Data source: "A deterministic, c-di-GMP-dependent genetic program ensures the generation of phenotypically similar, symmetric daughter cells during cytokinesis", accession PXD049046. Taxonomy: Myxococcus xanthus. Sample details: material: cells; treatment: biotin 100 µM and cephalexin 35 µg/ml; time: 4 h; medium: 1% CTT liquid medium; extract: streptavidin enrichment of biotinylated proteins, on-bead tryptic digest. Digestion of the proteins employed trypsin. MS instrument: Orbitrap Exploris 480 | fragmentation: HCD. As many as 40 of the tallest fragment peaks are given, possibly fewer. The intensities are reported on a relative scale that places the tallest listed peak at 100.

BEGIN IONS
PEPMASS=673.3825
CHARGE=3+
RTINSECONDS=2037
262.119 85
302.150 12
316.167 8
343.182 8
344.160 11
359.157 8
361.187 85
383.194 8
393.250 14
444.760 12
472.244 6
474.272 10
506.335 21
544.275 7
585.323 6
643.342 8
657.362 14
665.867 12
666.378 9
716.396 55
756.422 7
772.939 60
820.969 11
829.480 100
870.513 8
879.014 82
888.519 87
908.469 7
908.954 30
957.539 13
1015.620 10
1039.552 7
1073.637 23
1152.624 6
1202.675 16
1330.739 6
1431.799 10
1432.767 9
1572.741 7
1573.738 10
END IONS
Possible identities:
  NFVLLTQEGKPGLDIFVK (confident)
Modified residues: none; Molecular formula: C95H152N22O26; Error: +0.4 ppm; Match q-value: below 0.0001; From protein: CRISPR-associated protein, Csd3 family (csd3, Q1CWU3); Residues: 53-70
Fragment annotation:
b2	262.119
b3-NH3	344.160
internal TQE	359.157
b3	361.187
internal PGLD	383.194
y3	393.250
y8²⁺	444.760
internal LTQE	472.244
b4	474.272
y4	506.335
internal PGLDIF	643.342
y12-NH3²⁺	657.362
y12²⁺	665.867
y13²⁺	716.396
y14²⁺	772.939
y15-NH3²⁺	820.969
y15²⁺	829.480
y8-H2O	870.513
y16²⁺	879.014
y8	888.519
y10	1073.637
y11	1202.675
y12	1330.739